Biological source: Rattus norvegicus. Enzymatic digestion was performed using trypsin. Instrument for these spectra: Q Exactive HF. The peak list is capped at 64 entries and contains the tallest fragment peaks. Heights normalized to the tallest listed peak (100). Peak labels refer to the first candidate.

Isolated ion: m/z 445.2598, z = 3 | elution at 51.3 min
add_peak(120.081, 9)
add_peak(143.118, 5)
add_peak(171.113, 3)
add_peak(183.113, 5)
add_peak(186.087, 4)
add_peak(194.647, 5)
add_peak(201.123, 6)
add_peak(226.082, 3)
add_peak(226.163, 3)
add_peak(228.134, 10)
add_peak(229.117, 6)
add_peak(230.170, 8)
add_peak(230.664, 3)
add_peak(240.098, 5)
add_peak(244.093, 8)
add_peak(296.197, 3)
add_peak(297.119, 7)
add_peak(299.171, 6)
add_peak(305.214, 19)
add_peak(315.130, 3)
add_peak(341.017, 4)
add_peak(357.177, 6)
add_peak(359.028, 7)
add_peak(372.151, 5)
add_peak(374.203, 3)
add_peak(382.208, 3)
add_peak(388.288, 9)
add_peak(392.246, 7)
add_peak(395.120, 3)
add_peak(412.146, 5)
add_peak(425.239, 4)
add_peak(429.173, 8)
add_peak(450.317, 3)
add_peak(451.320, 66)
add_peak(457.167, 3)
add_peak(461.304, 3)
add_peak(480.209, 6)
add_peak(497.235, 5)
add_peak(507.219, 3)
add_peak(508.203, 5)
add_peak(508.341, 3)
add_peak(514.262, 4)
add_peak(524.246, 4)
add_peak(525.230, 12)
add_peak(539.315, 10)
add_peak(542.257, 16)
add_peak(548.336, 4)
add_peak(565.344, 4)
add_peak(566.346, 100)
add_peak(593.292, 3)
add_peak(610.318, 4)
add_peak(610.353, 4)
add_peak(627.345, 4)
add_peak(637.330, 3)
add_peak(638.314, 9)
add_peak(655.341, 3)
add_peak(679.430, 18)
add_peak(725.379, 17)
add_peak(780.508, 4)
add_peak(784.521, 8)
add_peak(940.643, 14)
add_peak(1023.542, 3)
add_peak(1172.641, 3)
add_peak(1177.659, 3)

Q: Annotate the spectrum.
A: 451.320 is y(1) | 226.163 is y(1)^2+ | 566.346 is y(2) | 679.430 is y(3) | 228.134 is b(2) | 357.177 is b(3) | 542.257 is b(5) | 655.341 is b(6) | 548.336 is y(2)-18 | 524.246 is b(5)-18 | 525.230 is b(5)-17 | 637.330 is b(6)-18 | 638.314 is b(6)-17 | 514.262 is a(5) | 627.345 is a(6) | 143.118 is int. GL-28 | 171.113 is int. GL | 186.087 is int. QG | 201.123 is int. LD-28 | 226.082 is int. NE-18 | 229.117 is int. LD | 244.093 is int. NE | 297.119 is int. EQG-18 | 299.171 is int. QGL | 315.130 is int. EQG | 372.151 is int. NEQ | 429.173 is int. NEQG | 305.214 is cleaved tag

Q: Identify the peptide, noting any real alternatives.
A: LNEQGLLDK[TMTpro]
Confidence: 99%